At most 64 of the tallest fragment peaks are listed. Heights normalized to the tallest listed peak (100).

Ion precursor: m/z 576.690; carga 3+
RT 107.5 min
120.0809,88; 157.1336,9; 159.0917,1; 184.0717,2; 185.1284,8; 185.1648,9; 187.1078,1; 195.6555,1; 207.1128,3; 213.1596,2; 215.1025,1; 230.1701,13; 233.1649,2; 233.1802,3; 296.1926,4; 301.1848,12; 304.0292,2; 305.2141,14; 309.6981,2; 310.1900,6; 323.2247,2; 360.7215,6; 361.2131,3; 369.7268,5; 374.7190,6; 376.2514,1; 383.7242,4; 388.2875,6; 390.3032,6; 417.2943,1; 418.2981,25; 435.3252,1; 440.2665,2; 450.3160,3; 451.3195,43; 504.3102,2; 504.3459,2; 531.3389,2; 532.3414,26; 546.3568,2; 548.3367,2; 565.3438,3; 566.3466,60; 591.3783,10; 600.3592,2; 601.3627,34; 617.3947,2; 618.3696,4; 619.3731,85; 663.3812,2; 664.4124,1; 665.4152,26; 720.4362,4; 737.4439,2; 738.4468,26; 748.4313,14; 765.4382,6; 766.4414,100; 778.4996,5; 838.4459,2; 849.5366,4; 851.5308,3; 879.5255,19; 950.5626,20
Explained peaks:
imm. F: 120.0809
internal IA-CO: 157.1336
internal IA: 185.1284
internal LV-CO: 185.1648
internal VD-CO: 187.1078
internal LV: 213.1596
internal VD: 215.1025
whole tag: 305.2141
a1: 390.3032
b1: 418.2981
y1: 451.3195
a2: 504.3459
b2: 532.3414
y2-H2O: 548.3367
y2: 566.3466
a3: 591.3783
b3-H2O: 601.3627
b3: 619.3731
y3: 665.4152
a4: 738.4468
b4-H2O: 748.4313
b4: 766.4414
y4: 778.4996
y5: 849.5366
a5: 851.5308
b5: 879.5255
b6: 950.5626
Call: [+304.2071]-LNSFIALVDK[+304.2071] - 99%
Formula: C68[13C]14H136N14[15N]4O21; Monoisotopic mass: 1727.0479 Da; Intensity explained: 84%; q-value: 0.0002; Precursor neutral mass: 1727.048 Da; Order not shown by the fragments: none

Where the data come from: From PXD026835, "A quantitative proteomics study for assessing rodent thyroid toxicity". The sample was obtained from Rattus norvegicus. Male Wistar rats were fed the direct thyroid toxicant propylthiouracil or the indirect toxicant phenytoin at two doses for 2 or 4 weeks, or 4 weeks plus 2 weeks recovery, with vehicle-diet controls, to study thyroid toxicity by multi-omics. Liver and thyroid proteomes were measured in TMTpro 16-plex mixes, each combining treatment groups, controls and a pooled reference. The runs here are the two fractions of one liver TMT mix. Sample details: strain: Wistar (RjHan:WI), male; material: liver; fraction: 1. The digest was prepared with trypsin. Recorded with HCD fragmentation (instrument: Q Exactive HF).